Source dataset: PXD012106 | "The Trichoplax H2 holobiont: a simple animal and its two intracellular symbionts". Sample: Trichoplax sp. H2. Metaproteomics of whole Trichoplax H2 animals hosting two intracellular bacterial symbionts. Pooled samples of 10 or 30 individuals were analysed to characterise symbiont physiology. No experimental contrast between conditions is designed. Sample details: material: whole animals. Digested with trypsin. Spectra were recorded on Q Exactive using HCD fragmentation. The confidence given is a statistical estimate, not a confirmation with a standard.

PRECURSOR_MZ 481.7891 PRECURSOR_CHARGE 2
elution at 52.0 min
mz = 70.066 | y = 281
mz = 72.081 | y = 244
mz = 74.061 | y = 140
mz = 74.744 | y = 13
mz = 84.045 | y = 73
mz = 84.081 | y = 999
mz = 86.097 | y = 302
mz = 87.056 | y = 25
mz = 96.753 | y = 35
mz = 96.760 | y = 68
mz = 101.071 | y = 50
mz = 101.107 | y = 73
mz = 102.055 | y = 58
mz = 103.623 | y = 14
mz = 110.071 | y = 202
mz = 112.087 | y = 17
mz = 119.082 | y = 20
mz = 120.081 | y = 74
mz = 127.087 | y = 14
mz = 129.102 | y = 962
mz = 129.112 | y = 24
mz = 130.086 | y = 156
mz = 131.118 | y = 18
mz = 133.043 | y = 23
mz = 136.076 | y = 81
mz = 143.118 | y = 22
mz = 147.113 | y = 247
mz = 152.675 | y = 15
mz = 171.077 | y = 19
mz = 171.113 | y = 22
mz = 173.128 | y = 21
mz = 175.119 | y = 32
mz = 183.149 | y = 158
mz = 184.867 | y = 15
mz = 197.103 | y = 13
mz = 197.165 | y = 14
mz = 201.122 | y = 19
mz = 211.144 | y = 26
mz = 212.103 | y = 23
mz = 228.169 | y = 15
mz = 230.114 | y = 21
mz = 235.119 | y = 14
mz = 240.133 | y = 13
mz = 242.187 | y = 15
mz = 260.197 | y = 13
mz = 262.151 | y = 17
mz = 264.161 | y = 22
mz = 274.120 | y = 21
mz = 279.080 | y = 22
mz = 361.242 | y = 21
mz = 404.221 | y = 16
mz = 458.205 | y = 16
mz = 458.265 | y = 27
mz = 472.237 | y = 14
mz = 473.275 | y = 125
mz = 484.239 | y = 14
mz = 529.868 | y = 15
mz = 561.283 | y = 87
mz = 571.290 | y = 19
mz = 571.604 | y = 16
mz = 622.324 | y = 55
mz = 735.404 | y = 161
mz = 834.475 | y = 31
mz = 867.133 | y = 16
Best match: KVIC[+57.0215]TTLK
Est. probability: 99%
Elemental formula: C42H79N11O12S
Monoisotopic mass: 961.5630 Da
Share of listed intensity explained: 67%
From protein: Uncharacterized protein (TRIADDRAFT_25747, B3RY05)
Location: 142-149
Ion assignments: 72.081 [Imm-V], 74.061 [Imm-T], 84.081 [Imm-K-17], 86.097 [Imm-L/I], 101.107 [a1], 129.102 [y1-18], 130.086 [y1-17], 133.043 [Imm-C(cam)], 147.113 [y1], 211.144 [b2-17], 228.169 [b2], 242.187 [y2-18], 260.197 [y2], 361.242 [y3], 473.275 [prec-17^2], 622.324 [y5], 735.404 [y6], 834.475 [y7]